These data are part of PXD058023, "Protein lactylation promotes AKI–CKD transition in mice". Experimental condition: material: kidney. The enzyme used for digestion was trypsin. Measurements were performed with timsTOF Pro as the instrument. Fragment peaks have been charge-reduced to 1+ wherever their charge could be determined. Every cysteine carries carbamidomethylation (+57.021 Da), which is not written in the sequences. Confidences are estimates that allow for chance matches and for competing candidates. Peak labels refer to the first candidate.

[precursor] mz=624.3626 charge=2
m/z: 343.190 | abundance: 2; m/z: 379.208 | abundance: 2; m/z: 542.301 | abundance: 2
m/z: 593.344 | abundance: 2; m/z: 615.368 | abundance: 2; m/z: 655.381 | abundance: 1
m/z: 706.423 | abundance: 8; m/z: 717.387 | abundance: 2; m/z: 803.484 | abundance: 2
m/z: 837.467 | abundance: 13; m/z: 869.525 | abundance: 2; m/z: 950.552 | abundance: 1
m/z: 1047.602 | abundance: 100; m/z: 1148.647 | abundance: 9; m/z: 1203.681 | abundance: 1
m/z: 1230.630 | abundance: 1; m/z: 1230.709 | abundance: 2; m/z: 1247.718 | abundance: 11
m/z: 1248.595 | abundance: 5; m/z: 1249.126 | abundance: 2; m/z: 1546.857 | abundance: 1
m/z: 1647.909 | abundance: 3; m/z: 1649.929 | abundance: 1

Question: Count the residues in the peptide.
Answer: 10 residues.

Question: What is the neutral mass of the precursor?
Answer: Computed: 1246.711 Da. Method: (m/z − 1.00728) × 2.

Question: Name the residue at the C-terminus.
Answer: The residue is arginine (R).

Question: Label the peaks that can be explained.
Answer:
379.208,y3
542.301,b5
593.344,y4
615.368,prec-H2O^2
655.381,b6
706.423,y5
837.467,y6
869.525,b7
950.552,y7
1047.602,y8
1148.647,y9
1247.718,prec

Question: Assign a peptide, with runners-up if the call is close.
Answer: VTPLMIK(hib)GFR, fairly high, 90%